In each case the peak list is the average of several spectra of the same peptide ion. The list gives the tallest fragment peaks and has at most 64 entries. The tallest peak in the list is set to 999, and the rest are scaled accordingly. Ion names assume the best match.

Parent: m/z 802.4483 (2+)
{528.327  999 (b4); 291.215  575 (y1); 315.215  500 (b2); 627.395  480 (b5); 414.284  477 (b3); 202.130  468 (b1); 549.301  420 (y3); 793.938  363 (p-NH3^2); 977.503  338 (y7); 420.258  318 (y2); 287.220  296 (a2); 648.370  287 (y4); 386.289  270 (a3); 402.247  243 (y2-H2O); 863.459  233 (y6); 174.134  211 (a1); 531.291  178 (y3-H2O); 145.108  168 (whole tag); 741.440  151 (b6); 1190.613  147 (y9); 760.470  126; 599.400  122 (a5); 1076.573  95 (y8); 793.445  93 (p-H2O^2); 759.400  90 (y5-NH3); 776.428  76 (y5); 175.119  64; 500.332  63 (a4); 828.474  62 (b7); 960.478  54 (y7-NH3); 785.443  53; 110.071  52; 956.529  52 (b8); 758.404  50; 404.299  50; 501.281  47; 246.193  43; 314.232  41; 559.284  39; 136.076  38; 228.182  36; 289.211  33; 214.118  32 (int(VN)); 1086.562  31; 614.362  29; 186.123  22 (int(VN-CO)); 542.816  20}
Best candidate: [iTRAQ4plex]-GIVNVNSQVEEK[iTRAQ4plex] (0.99)
Elemental formula: C63[13C]6H118N18[15N]2O23 | Theoretical neutral mass: 1602.8821 Da | Bonds covered: 11 of 11

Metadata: The biological source of the sample is Plasmodium falciparum. Fragment ions were generated by HCD.